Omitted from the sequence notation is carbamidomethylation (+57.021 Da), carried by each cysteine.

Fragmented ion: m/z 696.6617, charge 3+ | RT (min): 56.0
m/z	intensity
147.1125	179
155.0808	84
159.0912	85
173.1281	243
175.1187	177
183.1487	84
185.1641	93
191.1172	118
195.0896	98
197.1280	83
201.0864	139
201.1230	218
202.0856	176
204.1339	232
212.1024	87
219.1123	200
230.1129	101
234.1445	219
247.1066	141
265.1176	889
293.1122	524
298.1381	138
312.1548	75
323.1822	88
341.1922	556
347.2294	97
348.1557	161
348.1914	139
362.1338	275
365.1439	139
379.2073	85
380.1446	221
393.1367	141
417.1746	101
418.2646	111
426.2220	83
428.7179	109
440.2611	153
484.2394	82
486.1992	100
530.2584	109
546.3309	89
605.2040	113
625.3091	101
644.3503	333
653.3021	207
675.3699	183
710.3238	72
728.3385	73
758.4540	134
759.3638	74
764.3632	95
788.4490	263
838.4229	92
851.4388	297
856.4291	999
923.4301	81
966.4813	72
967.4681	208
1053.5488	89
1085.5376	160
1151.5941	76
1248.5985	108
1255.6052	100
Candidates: {"YESIFAEYTQPDGFVHGK": "99%"}
Elemental formula: C97H134N22O30
Monoisotopic mass: 2086.9636 Da
Organism: Phaeodactylum tricornutum
Observed mass: 2086.963 Da
What each peak is:
856.4291 y8
265.1176 a2
341.1922 y3
293.1122 b2
644.3503 y6
362.1338 b3-H2O
173.1281 internal SI-CO
204.1339 y2
380.1446 b3
201.1230 internal SI
967.4681 y9-NH3
653.3021 internal PDGFVH
219.1123 internal FA
147.1125 y1
348.1557 internal FAE
1085.5376 y10
440.2611 y4
348.1914 internal SIF
201.0864 internal AE
191.1172 internal FA-CO
428.7179 y8++
1248.5985 y11
230.1129 internal TQ
417.1746 internal PDGF
838.4229 y8-H2O
323.1822 y3-H2O
212.1024 internal TQ-H2O
484.2394 y9-NH3++
966.4813 y9-H2O

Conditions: Sample: Phaeodactylum tricornutum. Sample details: material: cells. Proteolysis was carried out with trypsin. Which instrument? Q Exactive Plus.